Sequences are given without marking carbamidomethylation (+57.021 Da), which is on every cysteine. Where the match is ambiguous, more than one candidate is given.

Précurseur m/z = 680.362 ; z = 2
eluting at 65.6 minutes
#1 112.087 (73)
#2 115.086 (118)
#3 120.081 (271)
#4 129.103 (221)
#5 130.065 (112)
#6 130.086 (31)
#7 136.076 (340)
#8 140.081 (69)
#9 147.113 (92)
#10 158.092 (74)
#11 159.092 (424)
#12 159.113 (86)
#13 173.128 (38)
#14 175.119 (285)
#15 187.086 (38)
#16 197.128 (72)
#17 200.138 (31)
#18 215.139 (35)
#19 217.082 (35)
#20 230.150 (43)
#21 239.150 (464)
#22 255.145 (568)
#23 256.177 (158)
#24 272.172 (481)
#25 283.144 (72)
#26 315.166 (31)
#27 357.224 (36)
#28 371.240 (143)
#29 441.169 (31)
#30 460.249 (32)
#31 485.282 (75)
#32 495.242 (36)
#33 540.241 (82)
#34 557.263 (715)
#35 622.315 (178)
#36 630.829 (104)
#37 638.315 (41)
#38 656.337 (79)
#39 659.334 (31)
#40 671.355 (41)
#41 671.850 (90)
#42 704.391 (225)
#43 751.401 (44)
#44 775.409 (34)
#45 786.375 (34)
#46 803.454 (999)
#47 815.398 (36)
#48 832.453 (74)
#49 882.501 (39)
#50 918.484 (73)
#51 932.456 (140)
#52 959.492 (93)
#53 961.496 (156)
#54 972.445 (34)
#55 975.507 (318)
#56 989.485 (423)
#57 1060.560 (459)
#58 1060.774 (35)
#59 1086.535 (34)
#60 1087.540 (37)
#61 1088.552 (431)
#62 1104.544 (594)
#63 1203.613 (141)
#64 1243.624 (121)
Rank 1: VREGDVFWVPR
Assignment confidence: 99%
Modified residues: none | Molecular formula: C63H94N18O16 | Share of listed intensity explained: 78% | Cleavages seen: 9 of 10 | Precursor neutral mass: 1358.709 Da
Matched peaks: 175.119 is y1; 272.172 is y2; 371.240 is y3; 704.391 is y5; 803.454 is y6; 918.484 is y7; 975.507 is y8; 1104.544 is y9; 630.829 is y10++; 256.177 is b2; 557.263 is b5; 656.337 is b6; 989.485 is b8; 495.242 is b8++; 1088.552 is b9; 158.092 is y1-NH3; 255.145 is y2-NH3; 1086.535 is y9-H2O; 1243.624 is y10-NH3; 622.315 is y10-NH3++; 239.150 is b2-NH3; 540.241 is b5-NH3; 786.375 is b7-NH3; 357.224 is a3; 961.496 is a8; 1060.560 is a9; 671.355 is prec-H2O++; 671.850 is prec-NH3++; 197.128 is internal VP; 112.087 is immonium R-NH3; 120.081 is immonium F; 159.092 is immonium W; 1087.540 is y9-H2O M+1

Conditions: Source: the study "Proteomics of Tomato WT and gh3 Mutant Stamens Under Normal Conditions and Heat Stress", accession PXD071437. Source species: Solanum lycopersicum. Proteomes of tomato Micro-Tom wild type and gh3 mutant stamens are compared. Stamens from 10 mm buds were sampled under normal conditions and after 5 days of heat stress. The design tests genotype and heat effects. The sample: strain: Micro-Tom; material: stamens from 10 mm floral buds. The proteins underwent trypsin digestion. Data were collected on Q Exactive.